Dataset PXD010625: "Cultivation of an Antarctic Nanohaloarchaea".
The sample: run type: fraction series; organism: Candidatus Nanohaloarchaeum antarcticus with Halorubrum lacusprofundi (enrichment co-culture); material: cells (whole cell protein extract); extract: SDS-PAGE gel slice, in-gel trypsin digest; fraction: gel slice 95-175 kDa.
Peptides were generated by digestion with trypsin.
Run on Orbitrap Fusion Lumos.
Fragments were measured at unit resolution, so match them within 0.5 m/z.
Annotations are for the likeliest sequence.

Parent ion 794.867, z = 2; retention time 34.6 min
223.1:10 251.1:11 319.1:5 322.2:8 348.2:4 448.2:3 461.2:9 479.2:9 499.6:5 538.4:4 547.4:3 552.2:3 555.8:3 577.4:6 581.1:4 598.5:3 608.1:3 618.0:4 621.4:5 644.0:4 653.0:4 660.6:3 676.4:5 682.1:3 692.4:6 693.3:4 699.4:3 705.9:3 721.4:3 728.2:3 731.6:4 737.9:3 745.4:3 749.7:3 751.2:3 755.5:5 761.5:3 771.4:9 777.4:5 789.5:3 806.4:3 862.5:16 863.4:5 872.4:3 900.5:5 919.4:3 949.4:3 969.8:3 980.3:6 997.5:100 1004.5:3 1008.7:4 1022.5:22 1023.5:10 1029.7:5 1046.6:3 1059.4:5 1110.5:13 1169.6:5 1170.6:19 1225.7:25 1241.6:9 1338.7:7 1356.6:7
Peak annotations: y8 at 997.5 | y10 at 1225.7 | y9 at 1110.5 | b2 at 251.1 | a2 at 223.1 | y6 at 771.4 | b4 at 479.2 | b4-H2O at 461.2 | y2 at 322.2 | y11 at 1338.7 | y7 at 900.5 | y9++ at 555.8
Sequence: SYIDLPEYNGDFR
Match confidence: 0.99
Chemical formula: C72H101N17O24; Explained intensity: 45%; Bonds covered: 7 of 12; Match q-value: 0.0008; Neutral mass: 1587.719 Da